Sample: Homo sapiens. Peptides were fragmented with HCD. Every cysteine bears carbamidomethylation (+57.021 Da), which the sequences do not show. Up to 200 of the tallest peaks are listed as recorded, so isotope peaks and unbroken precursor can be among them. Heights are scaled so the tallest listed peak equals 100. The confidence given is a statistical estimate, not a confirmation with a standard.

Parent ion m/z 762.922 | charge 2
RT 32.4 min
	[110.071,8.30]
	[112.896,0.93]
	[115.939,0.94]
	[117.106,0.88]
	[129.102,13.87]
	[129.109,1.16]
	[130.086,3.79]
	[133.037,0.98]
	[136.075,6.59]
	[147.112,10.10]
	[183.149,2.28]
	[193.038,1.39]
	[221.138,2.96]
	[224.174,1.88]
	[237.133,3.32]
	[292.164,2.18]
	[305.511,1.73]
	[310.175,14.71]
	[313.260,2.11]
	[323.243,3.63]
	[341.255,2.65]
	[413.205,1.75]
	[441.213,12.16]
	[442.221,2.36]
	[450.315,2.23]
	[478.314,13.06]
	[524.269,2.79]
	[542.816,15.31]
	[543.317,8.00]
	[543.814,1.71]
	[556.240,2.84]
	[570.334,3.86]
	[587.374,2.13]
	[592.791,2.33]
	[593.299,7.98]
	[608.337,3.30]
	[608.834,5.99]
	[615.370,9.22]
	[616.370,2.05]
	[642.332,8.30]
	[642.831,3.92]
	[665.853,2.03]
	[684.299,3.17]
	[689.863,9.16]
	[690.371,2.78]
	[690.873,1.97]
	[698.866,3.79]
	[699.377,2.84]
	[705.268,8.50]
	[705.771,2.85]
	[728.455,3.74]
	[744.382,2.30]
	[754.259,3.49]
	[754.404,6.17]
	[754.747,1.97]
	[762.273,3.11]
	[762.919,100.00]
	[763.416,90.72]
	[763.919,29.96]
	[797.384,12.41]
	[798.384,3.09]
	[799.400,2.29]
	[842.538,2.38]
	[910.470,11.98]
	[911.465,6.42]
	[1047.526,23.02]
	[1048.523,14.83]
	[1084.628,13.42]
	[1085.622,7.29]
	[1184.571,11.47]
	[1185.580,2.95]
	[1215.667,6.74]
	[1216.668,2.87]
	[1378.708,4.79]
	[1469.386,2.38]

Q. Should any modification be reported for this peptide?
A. No, none to report.

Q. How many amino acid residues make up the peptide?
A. Residue count: 12.

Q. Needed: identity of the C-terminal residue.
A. K, that is, lysine.

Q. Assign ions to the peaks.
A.
110.071 → H immonium
129.102 → y1-H2O
130.086 → y1-NH3
136.075 → Y immonium
147.112 → y1
224.174 → b2-H2O
237.133 → internal VH
292.164 → y2-H2O
310.175 → y2
313.260 → a3
323.243 → b3-H2O
341.255 → b3
441.213 → y3
450.315 → a4
478.314 → b4
524.269 → y8^2+
542.816 → b9^2+
543.317 → b9^2+ M+1
543.814 → b9^2+ M+2
556.240 → y4
587.374 → a5
592.791 → y9^2+
608.337 → b10^2+
615.370 → b5
616.370 → b5 M+1
642.332 → y10^2+
642.831 → y10^2+ M+1
684.299 → y5
689.863 → b11^2+
690.371 → b11^2+ M+1
690.873 → b11^2+ M+2
698.866 → y11^2+
728.455 → b6
754.404 → precursor-NH3^2+
762.919 → precursor^2+
763.416 → precursor^2+ M+1
763.919 → precursor^2+ M+2
797.384 → y6
798.384 → y6 M+1
910.470 → y7
911.465 → y7 M+1
1047.526 → y8
1048.523 → y8 M+1
1084.628 → b9
1085.622 → b9 M+1
1184.571 → y9
1185.580 → y9 M+1
1215.667 → b10
1216.668 → b10 M+1
1378.708 → b11

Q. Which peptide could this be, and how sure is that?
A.
1. KLVHHILQDMYK: 99%